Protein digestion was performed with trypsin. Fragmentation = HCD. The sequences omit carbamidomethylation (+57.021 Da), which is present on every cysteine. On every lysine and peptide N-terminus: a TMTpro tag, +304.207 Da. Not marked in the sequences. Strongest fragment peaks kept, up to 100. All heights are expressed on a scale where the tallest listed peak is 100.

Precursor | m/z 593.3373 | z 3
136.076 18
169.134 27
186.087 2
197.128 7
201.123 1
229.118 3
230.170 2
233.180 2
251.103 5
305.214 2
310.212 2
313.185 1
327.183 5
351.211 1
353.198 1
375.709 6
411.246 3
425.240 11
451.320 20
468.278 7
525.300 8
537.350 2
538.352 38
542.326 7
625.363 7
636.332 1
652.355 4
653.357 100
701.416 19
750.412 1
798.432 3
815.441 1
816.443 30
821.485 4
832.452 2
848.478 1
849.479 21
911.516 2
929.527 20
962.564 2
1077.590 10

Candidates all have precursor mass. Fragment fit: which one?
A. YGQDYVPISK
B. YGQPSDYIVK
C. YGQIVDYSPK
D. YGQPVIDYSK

D. Matched b and y ions per candidate: 5 for A, 5 for B, 4 for C and 13 for D.

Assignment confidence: 99%
Ions assigned: {"y1": 451.320, "y2": 538.352, "y3": 701.416, "y3++": 351.211, "y4": 816.443, "y5": 929.527, "b1": 468.278, "b2": 525.300, "b3": 653.357, "b4": 750.412, "b5": 849.479, "b6": 962.564, "b7": 1077.590, "y4-H2O": 798.432, "y5-H2O": 911.516, "b3-NH3": 636.332, "b5-NH3": 832.452, "a3": 625.363, "a5": 821.485, "PV-CO internal": 169.134, "GQ internal": 186.087, "PV internal": 197.128, "ID-CO internal": 201.123, "ID internal": 229.118, "YS internal": 251.103, "PVI internal": 310.212, "PVID internal": 425.240, "Y immonium": 136.076, "intact tag": 305.214}